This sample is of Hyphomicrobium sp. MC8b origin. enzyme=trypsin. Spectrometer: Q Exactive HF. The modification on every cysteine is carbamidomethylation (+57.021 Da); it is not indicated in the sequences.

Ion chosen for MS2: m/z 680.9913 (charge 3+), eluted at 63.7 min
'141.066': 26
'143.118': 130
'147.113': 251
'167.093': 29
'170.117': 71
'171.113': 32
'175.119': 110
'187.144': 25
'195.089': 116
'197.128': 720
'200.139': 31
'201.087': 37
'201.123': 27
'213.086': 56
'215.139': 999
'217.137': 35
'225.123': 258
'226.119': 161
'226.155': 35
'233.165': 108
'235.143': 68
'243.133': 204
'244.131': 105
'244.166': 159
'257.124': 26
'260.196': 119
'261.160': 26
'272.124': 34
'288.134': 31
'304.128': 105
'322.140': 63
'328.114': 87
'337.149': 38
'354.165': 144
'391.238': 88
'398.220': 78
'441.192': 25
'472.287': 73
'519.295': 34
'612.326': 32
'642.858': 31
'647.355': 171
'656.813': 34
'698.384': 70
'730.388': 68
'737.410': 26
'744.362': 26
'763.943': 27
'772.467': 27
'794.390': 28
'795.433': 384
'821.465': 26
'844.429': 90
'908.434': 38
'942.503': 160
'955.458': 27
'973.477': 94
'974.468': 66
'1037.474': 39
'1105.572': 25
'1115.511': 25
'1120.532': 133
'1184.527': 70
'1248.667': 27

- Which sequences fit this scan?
  EIELEDKFENM[+15.9949]GAQMLK
Conf.: 0.99

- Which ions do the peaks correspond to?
  147.11: y1, 260.20: y2, 391.24: y3, 519.30: y4, 647.36: y6, 794.39: y7, 908.43: y8, 1037.47: y9, 243.13: b2, 730.39: y7-CH4SO, 844.43: y8-CH4SO, 973.48: y9-CH4SO, 225.12: b2-H2O, 354.17: b3-H2O, 1115.51: b9-H2O, 215.14: a2, 257.12: internal GAQ

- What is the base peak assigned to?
  The ion at m/z 215.139 is a2, corresponding to the first 2 residues (EI), charge 1+, minus CO.

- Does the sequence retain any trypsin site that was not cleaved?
  1 missed, following K7.

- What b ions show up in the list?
  b2.